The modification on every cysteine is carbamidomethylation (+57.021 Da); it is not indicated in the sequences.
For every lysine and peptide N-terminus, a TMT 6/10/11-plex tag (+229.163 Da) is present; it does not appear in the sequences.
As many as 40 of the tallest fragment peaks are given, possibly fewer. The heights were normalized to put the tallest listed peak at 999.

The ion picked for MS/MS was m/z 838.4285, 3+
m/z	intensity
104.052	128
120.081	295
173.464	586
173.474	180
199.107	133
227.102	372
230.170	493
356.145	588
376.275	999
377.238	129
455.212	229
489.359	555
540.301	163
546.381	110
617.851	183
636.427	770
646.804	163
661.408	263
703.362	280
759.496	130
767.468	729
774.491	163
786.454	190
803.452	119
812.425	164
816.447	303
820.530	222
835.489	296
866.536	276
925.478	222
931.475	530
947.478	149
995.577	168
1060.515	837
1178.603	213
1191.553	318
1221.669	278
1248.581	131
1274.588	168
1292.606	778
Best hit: FYYLDEMTPEEVMFIK
P(correct): 99%
Modifications: only the fixed ones
Molecular formula: C113[13C]8H179N19[15N]2O32S2
Monoisotopic mass: 2512.2676 Da
Precursor mass error: -1.5 ppm
Matched intensity: 73%
Backbone bonds with an ion: 14 of 15
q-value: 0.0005
Protein match: Uncharacterized protein (CTHT_0073930, G0SHZ5)
Neutral mass: 2512.264 Da
Residues whose order the peaks leave open: P9-E10
Peak assignments:
104.052	128	imm. M
120.081	295	imm. F
173.464	586	?
173.474	180	?
199.107	133	TP internal
227.102	372	PE internal
230.170	493	cleaved tag
356.145	588	PEE internal
376.275	999	y1
377.238	129	b1
455.212	229	PEEV internal
489.359	555	y2
540.301	163	b2
546.381	110	?
617.851	183	?
636.427	770	y3
646.804	163	?
661.408	263	?
703.362	280	b3
759.496	130	?
767.468	729	y4
774.491	163	?
786.454	190	?
803.452	119	?
812.425	164	?
816.447	303	b4
820.530	222	?
835.489	296	?
866.536	276	y5
925.478	222	?
931.475	530	b5
947.478	149	?
995.577	168	y6
1060.515	837	b6
1178.603	213	?
1191.553	318	b7
1221.669	278	y8
1248.581	131	?
1274.588	168	b8-H2O
1292.606	778	b8

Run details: Species sampled: Thermochaetoides thermophila. Sample conditions: strain: CGMCC 3.17990; material: mycelium; medium: CCM medium; time: 3 days growth; temperature: 30, 50 and 55 °C mixed in one TMT set; fraction: 1. Enzyme: trypsin. MS2 spectra: HCD, acquired on Q Exactive Plus.